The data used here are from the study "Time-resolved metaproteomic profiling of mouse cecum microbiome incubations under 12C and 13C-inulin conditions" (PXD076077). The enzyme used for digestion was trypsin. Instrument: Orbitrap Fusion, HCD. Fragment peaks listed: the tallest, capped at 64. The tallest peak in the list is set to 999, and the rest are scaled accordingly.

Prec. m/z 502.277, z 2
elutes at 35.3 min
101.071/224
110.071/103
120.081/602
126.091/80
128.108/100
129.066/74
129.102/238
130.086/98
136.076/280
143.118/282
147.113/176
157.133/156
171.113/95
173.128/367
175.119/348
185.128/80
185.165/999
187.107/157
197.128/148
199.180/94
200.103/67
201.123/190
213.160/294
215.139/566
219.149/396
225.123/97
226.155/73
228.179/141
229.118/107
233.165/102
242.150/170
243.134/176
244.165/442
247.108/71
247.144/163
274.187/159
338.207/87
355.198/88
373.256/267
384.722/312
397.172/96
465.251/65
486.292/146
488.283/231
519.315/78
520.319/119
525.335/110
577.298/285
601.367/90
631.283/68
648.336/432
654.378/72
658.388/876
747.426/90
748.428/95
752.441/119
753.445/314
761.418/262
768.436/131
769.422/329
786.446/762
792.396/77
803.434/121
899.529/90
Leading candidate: EIIAGFEPK
How sure: 99%
PTMs: none; Cleavages seen: 5 of 8; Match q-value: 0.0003; Measured neutral mass: 1002.539 Da; Residues whose order the peaks leave open: E1-I2, G5-E7
Annotated peaks: 120.081 (imm F) | 129.102 (y1-18) | 130.086 (y1-17) | 147.113 (y1) | 215.139 (a2) | 225.123 (b2-18) | 226.155 (y2-18) | 242.150 (internal-IAG) | 243.134 (b2) | 244.165 (y2) | 338.207 (b3-18) | 355.198 (y3-18) | 577.298 (y5) | 648.336 (y6) | 761.418 (y7)